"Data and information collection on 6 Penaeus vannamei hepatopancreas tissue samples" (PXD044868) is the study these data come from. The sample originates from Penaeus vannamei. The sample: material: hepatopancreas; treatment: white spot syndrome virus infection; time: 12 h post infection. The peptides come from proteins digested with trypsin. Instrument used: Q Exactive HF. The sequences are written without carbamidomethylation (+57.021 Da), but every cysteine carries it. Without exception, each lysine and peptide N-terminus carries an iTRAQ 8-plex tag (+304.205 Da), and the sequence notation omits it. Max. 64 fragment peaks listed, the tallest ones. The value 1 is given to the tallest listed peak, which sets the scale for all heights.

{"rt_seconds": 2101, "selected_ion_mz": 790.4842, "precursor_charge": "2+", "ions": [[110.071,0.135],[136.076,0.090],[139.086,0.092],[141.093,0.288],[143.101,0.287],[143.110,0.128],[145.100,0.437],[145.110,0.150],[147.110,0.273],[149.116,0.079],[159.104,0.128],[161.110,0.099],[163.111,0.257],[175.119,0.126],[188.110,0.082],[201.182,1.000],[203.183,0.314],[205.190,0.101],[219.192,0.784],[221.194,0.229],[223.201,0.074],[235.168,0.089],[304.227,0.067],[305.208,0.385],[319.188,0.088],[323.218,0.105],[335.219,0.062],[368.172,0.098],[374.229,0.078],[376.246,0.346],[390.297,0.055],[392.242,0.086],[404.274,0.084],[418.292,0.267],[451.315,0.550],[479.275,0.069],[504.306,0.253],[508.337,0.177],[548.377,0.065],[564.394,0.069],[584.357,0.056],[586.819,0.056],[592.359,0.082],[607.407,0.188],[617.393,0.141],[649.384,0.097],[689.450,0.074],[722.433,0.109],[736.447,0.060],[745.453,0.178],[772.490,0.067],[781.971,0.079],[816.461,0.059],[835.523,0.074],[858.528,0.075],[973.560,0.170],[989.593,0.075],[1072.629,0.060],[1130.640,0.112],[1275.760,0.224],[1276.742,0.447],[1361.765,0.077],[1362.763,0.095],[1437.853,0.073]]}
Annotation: 451.315 is y(1) +K, 508.337 is y(2) +G, 607.407 is y(3) +V, 722.433 is y(4) +D, 835.523 is y(5) +I, 376.246 is b(1) +A, 504.306 is b(2) +Q, 617.393 is b(3) +L, 745.453 is b(4) +Q, 858.528 is b(5) +I, 973.560 is b(6) +D, 1072.629 is b(7) +V, 781.971 is p-NH3 2+
Interpretation: AQLQIDVGK (confident, 99%)
Modifications: only the fixed ones
Chemical formula: C56[13C]14H122N18[15N]2O20
Share of listed intensity explained: 22%
Bond coverage: 8 of 8
Observed mass: 1578.954 Da
Order not shown by the fragments: none